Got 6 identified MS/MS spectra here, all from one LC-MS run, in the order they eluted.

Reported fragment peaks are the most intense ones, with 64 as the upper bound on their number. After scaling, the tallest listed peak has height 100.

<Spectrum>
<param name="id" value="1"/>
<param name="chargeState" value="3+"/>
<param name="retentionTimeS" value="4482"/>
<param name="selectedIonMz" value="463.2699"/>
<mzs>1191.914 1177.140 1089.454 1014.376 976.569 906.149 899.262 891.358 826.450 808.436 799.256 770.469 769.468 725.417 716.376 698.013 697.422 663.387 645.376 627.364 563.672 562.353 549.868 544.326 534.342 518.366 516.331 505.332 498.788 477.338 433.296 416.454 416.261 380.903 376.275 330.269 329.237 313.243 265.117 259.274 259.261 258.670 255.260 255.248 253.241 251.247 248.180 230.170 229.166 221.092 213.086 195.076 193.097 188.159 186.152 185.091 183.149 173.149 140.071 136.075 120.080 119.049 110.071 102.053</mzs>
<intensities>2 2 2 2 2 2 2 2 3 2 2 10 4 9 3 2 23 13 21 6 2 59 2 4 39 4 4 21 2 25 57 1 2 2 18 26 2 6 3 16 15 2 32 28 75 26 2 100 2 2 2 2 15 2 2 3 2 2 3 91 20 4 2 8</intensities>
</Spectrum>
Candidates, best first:
* K(tmt)FGYETGK(tmt), 85%
* (tmt)-KFGYETGK(tmt), 5%
Precursor mass error: -2.5 ppm; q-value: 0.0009; Neutral mass: 1386.788 Da; Order not shown by the fragments: K1-F2
Peak assignments (top candidate): y1 376.28, y2 433.30, y3 534.34, y4 663.39, y5 826.45, b2 505.33, b3 562.35, b4 725.42, y3-H2O 516.33, y3-H2O++ 258.67, y4-H2O 645.38, y5-H2O 808.44, a1 330.27, a2 477.34, a4 697.42, internal GY-CO 193.10, internal GY 221.09, imm E 102.05, imm F 120.08, imm Y 136.08, tag ion 230.17

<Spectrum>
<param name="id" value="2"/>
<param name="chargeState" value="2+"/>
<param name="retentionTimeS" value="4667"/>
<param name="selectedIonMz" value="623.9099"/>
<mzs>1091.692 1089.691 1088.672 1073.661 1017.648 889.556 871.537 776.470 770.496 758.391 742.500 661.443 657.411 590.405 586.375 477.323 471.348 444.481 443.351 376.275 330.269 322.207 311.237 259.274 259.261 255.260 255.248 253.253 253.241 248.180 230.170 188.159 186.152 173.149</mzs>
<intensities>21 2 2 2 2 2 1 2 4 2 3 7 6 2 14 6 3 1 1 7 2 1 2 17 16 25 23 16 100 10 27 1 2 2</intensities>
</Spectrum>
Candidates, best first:
* K(tmt)LDALTK(tmt), 85%
* (tmt)-KLDALTK(tmt), 10%
Precursor mass error: -0.8 ppm; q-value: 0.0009; Neutral mass: 1245.805 Da; Order not shown by the fragments: none
Peak assignments (top candidate): y1 376.28, y2 477.32, y3 590.41, y4 661.44, y5 776.47, y6 889.56, b2 471.35, b3 586.38, b4 657.41, b5 770.50, b6 871.54, a1 330.27, a2 443.35, a5 742.50, tag ion 230.17

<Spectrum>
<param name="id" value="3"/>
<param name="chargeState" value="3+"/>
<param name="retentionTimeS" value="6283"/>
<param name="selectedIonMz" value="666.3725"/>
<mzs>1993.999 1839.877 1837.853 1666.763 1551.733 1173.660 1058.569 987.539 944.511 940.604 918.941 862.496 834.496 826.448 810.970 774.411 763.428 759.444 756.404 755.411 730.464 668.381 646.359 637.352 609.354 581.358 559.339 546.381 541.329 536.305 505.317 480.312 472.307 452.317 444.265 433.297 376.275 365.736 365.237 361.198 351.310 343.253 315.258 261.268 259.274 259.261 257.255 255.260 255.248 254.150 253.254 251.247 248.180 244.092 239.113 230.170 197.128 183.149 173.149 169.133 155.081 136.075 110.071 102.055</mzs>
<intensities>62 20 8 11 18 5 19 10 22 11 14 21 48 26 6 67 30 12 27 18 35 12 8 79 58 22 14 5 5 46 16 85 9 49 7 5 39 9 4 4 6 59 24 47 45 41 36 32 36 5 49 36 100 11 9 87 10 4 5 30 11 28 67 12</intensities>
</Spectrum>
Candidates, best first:
* NK(tmt)SPPSFAIASYEK(tmt), 90%
Precursor mass error: -3.9 ppm; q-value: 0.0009; Neutral mass: 1996.096 Da; Order not shown by the fragments: N1-K2, P4-F7
Peak assignments: y1 376.28, y2 505.32, y3 668.38, y4 755.41, y5 826.45, b2 472.31, b3 559.34, b7 987.54, b8 1058.57, b3-H2O 541.33, imm E 102.06, imm Y 136.08, tag ion 230.17

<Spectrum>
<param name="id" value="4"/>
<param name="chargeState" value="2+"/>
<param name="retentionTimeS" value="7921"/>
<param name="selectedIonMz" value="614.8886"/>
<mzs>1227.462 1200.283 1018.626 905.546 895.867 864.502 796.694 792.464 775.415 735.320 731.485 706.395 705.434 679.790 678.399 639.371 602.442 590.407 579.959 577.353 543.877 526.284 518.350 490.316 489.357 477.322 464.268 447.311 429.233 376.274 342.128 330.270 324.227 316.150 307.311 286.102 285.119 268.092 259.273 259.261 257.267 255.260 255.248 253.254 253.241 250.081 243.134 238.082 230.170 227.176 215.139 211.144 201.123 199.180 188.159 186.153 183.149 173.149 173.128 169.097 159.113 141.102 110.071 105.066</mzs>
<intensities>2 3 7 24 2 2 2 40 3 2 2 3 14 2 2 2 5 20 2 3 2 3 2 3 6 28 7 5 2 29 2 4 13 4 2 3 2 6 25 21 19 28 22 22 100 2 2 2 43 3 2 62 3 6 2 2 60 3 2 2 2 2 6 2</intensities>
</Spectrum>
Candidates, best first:
* IPLLSDITK(tmt), 99%
Precursor mass error: -1.2 ppm; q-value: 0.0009; Neutral mass: 1227.763 Da; Order not shown by the fragments: I1-P2
Peak assignments: y1 376.27, y2 477.32, y3 590.41, y4 705.43, y5 792.46, y6 905.55, y7 1018.63, b2 211.14, b3 324.23, b6 639.37, a2 183.15, internal LS-CO 173.13, internal LL-CO 199.18, internal LS 201.12, internal IT 215.14, internal LL 227.18, internal LSD 316.15, internal LLSD 429.23, internal PLLSD 526.28, tag ion 230.17

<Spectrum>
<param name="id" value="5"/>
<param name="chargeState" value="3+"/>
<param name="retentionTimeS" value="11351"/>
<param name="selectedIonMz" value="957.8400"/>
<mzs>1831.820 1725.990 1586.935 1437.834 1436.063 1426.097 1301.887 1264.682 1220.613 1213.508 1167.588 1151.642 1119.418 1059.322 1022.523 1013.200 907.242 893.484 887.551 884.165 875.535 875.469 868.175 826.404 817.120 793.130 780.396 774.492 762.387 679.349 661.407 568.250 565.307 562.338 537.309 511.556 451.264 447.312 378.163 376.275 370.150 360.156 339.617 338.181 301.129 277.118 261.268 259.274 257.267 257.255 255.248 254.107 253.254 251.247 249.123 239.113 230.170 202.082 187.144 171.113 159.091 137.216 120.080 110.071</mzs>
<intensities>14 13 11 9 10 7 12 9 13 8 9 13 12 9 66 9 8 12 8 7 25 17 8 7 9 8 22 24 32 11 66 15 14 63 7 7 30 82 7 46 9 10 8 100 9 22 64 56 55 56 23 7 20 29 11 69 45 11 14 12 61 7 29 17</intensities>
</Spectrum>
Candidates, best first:
* THVINNTIEPTWNSIFETIVDAK(tmt), 99%
Precursor mass error: -1.2 ppm; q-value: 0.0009; Neutral mass: 2870.498 Da; Order not shown by the fragments: T1-H2, P10-T11, W12-I15, F16-E17
Peak assignments: y1 376.28, y2 447.31, y3 562.34, y4 661.41, y5 774.49, y6 875.54, y8 1151.64, b2 239.11, b3 338.18, b4 451.26, b5 565.31, b6 679.35, b7 780.40, b8 893.48, b9 1022.52, b11 1220.61, b7-H2O 762.39, b8-H2O 875.47, a5 537.31, internal NS 202.08, internal FE-CO 249.12, internal FE 277.12, internal WN 301.13, internal FET-H2O 360.16, internal FET 378.16, imm H 110.07, imm F 120.08, imm W 159.09, tag ion 230.17

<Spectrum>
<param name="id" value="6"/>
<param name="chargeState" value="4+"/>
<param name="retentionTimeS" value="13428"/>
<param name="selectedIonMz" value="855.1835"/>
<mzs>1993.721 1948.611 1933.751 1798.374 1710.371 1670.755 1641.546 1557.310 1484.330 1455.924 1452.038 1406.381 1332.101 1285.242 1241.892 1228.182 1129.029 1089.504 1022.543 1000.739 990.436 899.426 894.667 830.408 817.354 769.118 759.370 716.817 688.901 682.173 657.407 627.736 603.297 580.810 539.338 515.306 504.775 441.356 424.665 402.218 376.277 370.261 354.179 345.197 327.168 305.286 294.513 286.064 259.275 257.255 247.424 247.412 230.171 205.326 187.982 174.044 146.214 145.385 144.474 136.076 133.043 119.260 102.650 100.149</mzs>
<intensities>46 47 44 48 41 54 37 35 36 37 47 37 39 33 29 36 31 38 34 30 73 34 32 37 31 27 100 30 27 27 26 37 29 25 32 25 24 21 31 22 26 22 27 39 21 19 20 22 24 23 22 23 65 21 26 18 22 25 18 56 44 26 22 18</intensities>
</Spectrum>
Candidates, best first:
* (tmt)-N(deam)GIEDAC(cam)VLPGAGAFEIAAYQELMQYK(tmt), 90%
Precursor mass error: +0.3 ppm; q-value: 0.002; Neutral mass: 3416.705 Da; Order not shown by the fragments: E4-D5, L9-Q25
Peak assignments: y1 376.28, y2 539.34, b1 345.20, b2 402.22, b3 515.31, b5 759.37, b6 830.41, b7 990.44, b8 1089.50, y6-H2O 1022.54, internal PGAGA 354.18, imm C(cam) 133.04, imm Y 136.08, tag ion 230.17

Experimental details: The sample was prepared from Mytilus galloprovincialis. Digestion enzyme: trypsin. MS used: LTQ Orbitrap Elite.